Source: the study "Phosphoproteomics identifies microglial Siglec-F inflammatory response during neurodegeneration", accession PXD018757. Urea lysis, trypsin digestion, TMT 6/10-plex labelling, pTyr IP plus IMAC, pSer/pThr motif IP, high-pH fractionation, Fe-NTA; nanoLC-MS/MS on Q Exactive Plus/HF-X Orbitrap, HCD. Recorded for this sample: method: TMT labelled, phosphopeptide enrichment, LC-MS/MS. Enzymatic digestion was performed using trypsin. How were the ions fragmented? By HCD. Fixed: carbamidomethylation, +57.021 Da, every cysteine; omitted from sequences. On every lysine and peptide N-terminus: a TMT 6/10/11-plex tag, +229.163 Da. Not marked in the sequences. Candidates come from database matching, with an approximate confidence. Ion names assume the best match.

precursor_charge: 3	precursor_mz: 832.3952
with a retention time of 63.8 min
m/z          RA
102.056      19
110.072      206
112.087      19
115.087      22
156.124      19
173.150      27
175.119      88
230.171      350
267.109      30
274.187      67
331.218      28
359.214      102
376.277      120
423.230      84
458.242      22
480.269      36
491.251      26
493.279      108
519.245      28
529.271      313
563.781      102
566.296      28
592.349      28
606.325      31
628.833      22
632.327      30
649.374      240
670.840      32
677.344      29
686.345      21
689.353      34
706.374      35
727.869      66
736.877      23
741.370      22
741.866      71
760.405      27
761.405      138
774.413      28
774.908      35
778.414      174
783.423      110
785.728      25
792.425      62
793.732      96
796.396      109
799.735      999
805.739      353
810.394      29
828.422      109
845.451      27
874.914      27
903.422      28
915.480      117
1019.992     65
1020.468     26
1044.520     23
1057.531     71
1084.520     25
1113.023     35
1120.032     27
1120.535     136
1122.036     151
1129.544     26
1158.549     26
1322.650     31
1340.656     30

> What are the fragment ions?
mz,ion
102.056,immonium E
110.072,immonium H
112.087,immonium R-NH3
230.171,tag ion
267.109,int. EH
331.218,a1
359.214,b1
376.277,y1
423.230,b5++
458.242,y6++
491.251,a2
519.245,b2
529.271,b7++
563.781,b8-H3PO4++
592.349,y3
632.327,b3
649.374,y4
670.840,y10-H3PO4++
677.344,b10-H3PO4++
689.353,b4
741.866,b11-H3PO4++
760.405,y5-H2O
778.414,y5
799.735,precursor-H3PO4+++
810.394,b12-H3PO4++
828.422,b5-NH3
845.451,b5
874.914,b13-H3PO4++
903.422,b14-H3PO4++
915.480,y6
1019.992,y16-H3PO4++
1044.520,y7
1057.531,b7
1340.656,y10-H3PO4

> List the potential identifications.
ECLGRPDS(ph)LNEHEGSEK
Confidence: secure, 99%

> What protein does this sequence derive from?
RB1-inducible coiled-coil protein 1 (Rb1cc1, Q9ESK9), residues 215 to 231.

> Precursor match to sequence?
Referenced to the computed m/z of 832.3928, the error is +2.9 ppm.

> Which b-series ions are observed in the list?
b1, b2, b3, b4, b5 and b7.

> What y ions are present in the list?
y1, y3, y4, y5, y6 and y7.